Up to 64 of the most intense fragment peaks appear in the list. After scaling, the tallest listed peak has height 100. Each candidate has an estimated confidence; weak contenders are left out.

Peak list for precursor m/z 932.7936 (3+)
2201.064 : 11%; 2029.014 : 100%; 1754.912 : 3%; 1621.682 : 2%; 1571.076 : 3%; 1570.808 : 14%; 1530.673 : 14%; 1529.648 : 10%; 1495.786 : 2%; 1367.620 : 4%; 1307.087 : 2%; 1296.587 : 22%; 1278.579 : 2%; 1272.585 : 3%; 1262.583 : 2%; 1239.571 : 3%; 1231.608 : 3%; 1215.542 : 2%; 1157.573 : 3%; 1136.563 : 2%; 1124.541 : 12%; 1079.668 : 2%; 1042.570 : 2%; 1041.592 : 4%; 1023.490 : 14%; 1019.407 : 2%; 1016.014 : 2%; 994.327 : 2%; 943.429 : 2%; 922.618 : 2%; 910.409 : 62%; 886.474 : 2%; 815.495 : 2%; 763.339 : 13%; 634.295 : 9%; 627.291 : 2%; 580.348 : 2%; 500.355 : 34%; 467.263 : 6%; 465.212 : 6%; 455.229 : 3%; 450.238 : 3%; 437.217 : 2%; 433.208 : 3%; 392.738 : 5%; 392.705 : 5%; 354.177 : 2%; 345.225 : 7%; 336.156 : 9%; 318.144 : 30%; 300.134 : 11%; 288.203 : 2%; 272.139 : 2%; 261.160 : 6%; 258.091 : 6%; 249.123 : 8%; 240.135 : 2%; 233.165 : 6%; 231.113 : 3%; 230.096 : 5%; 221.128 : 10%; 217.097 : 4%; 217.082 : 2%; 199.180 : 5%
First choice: FSTFLGDPC(cam)PYEGGARPELSDLLVR
Estimated confidence: 90%
Modified residues: carbamidomethylation on C9 | Chemical formula: C125H190N32O39S | Error: +0.0 ppm | Protein's organism: Schistosoma mansoni
Peaks accounted for: y18 at 2029.014, y4 at 500.355, b3-H2O at 318.144, y20 at 2201.064, b3 at 336.156, b4-H2O at 465.212, b2-H2O at 217.097, y9 at 1041.592, y21²⁺ at 1157.573, int FLGD at 433.208, y16-NH3 at 1754.912, y7 at 815.495, y16²⁺ at 886.474

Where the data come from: In terms of species, the sample is from Schistosoma mansoni. Experimental condition: material: esophageal fragment; time: adult, 45 days after mouse infection. enzyme=trypsin.